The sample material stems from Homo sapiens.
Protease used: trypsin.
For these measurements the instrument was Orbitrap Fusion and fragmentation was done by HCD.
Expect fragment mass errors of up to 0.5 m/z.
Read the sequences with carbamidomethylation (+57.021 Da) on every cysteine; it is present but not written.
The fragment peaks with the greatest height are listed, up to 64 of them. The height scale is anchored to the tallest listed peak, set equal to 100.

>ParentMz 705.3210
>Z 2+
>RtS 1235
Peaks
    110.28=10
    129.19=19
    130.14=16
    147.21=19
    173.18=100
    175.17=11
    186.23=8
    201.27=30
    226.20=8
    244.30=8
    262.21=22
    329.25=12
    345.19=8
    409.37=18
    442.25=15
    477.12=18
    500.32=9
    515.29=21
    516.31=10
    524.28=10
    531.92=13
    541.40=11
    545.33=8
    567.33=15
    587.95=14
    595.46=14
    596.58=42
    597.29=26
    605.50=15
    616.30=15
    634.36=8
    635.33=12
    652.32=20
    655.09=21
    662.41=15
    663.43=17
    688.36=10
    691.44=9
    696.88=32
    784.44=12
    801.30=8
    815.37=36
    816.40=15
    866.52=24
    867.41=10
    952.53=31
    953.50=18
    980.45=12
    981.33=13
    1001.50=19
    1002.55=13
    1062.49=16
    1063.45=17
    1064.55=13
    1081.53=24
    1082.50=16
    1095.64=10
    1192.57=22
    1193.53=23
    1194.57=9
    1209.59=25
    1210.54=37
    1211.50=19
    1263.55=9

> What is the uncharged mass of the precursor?
1408.627 Da, i.e. (m/z − 1.00728) × 2.

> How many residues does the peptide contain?
Residue count: 11.

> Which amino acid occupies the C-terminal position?
That is lysine (K).

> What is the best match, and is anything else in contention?
#1 TVQEHYQDFDK (prob. 99%)

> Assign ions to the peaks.
immonium H at 110.28, y1-H2O at 129.19, y1 at 147.21, a2 at 173.18, b2 at 201.27, y2 at 262.21, b3 at 329.25, y3 at 409.37, y4 at 524.28, y8++ at 541.40, a5 at 567.33, b5 at 595.46, y9-H2O++ at 596.58, y9++ at 605.50, y5-H2O at 634.36, y5-NH3 at 635.33, y5 at 652.32, y10++ at 655.09, y6 at 815.37, y6 13C at 816.40, y7 at 952.53, y7 13C at 953.50, b8 at 1001.50, b8 13C at 1002.55, y8 at 1081.53, y8 13C at 1082.50, y9-NH3 at 1192.57, y9 at 1209.59, b10 at 1263.55